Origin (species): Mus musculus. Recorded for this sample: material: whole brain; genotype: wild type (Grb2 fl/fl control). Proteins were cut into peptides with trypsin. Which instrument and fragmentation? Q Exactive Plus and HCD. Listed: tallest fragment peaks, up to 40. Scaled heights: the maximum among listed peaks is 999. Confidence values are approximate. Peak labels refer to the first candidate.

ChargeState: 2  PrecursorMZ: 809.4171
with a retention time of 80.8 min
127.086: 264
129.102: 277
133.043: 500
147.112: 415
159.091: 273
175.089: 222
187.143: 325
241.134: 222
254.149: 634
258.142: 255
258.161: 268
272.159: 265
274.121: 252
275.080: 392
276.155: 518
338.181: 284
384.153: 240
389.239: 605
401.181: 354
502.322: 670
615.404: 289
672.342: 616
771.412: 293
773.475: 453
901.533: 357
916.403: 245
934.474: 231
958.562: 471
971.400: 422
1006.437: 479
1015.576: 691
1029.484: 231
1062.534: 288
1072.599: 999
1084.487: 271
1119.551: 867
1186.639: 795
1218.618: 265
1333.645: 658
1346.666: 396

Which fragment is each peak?
y1+	147.112
y2+	276.155
y3+	389.239
y4+	502.322
y5+	615.404
y7+	773.475
y9+	901.533
y10+	958.562
y11+	1015.576
y12+	1072.599
y13+	1186.639
y14+	1346.666
b3+	272.159
y1-H2O+	129.102
y2-H2O+	258.142
b3-H2O+	254.149
int IC(cam)	274.121
int C(cam)N	275.080
C(cam) immonium	133.043

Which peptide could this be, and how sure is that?
ASIC(cam)NGGGGASALLIEK (99%)

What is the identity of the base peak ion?
The peak at m/z 1072.599 comes from y12+, that is, the last 12 residues (GGGGASALLIEK), charge 1+.

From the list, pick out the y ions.
y1, y2, y3, y4, y5, y7, y9, y10, y11, y12, y13 and y14.